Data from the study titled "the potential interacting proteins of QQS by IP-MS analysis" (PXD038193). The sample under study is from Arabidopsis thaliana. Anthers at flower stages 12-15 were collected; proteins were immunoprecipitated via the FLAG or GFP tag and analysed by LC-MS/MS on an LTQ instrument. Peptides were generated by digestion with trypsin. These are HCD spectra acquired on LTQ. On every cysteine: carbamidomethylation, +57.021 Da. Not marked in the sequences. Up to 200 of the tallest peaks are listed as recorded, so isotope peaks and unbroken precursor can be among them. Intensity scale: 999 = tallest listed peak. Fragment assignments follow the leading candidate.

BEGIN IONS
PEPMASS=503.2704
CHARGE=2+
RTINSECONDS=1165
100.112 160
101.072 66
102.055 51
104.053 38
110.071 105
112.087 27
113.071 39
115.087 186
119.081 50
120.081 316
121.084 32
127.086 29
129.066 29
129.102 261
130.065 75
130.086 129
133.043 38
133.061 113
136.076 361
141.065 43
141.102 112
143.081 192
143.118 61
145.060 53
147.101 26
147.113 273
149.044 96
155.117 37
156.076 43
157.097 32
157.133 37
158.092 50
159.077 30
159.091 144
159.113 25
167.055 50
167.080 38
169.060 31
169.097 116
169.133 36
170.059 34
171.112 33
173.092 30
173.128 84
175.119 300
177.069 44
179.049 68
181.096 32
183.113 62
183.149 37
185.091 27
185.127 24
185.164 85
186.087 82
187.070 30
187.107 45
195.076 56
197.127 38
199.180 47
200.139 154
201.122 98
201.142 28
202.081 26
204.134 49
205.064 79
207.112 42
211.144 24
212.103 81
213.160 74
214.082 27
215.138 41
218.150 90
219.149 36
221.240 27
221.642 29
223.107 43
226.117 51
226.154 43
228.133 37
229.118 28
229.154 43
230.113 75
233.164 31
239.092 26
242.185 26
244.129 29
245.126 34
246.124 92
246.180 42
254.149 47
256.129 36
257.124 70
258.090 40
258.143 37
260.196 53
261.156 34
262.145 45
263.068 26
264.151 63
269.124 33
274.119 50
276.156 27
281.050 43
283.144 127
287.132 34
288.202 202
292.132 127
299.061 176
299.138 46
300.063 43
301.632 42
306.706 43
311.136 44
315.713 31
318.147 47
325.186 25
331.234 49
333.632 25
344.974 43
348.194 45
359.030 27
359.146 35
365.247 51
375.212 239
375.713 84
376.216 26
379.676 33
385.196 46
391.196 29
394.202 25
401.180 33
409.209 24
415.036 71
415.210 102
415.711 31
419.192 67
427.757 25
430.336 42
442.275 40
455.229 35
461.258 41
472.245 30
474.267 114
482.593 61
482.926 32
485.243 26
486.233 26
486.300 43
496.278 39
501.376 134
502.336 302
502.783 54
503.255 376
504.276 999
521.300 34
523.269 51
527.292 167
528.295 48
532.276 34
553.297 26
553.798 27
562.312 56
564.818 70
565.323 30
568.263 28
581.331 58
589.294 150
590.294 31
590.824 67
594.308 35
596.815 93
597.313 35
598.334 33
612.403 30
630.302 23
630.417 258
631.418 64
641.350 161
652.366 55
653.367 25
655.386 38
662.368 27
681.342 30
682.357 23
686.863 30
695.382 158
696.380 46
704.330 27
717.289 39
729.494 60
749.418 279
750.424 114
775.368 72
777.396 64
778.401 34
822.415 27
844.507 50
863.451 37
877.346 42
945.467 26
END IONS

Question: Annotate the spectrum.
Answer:
y1 147.113
y2 218.150
y3 331.234
y5 581.331
y6 652.366
y7 749.418
y7(2+) 375.212
b2 143.081
b3 257.124
y1-H2O 129.102
y1-NH3 130.086
y2-H2O 200.139
y2-NH3 201.122
a2 115.087
internal-PAS 256.129
internal-YIA 348.194
internal-PASY 419.192
internal-PASYI 532.276
imm Y 136.076
y2-H2O isotope 201.142
y7(2+) isotope 375.713
y7(2+) 2nd isotope 376.216
y6 isotope 653.367
y7 isotope 750.424

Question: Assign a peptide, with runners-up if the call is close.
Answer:
* AANPASYIAK (0.99)